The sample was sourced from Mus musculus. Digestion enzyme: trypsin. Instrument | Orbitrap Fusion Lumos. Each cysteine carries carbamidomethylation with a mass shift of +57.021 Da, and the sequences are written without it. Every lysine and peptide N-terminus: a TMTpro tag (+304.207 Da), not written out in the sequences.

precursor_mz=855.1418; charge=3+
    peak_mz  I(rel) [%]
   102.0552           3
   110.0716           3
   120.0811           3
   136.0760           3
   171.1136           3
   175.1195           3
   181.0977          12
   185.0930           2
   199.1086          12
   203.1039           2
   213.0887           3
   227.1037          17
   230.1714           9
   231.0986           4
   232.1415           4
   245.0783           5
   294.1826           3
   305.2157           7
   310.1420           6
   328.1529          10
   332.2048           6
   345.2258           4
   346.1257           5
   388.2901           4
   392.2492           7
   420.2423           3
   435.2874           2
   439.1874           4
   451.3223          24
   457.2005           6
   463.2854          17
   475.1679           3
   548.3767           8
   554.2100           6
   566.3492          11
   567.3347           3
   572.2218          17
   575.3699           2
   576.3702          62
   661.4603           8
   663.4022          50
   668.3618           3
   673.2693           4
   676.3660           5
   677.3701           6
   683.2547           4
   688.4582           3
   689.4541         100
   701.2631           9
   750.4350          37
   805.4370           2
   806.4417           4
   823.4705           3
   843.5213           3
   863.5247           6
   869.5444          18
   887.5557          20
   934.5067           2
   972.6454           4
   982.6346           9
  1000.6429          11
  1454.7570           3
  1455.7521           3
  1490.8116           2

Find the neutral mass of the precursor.
Evaluating 3 × (m/z − 1.00728) gives 2562.404 Da.

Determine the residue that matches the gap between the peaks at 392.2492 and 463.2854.
The match is alanine (A): gap 71.0362, residue mass 71.0371.

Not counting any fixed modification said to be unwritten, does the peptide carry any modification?
The answer is no.

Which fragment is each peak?
immonium E (102.06), int PT-CO (171.11), int PT-H2O (181.10), int SP (185.09), int PT (199.11), int ET-CO (203.10), int PD (213.09), int PE (227.10), int ET (231.10), int ED (245.08), cleaved tag (305.22), int PET-H2O (310.14), int PET (328.15), y3++ (332.20), int TED (346.13), b1 (392.25), a2 (435.29), y1 (451.32), b2 (463.29), int ETED (475.17), a3 (548.38), y2 (566.35), int PETED (572.22), b3 (576.37), a4 (661.46), y3 (663.40), b4 (689.45), int PETEDE (701.26), y4 (750.44), y5 (863.52), b6-H2O (869.54), b6 (887.56), a7 (972.65), b7-H2O (982.63), b7 (1000.64)

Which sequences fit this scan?
SALLPTIPETEDEISPDK
Estimated probability: 99%
Not ruled out: nothing close

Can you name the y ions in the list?
y1, y2, y3, y4 and y5.

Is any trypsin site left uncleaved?
None present.

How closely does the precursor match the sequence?
Compared with the calculated m/z (855.1381), the error amounts to +4.3 ppm.

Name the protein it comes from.
Protein cereblon (Crbn, Q8C7D2), residues 423 to 440.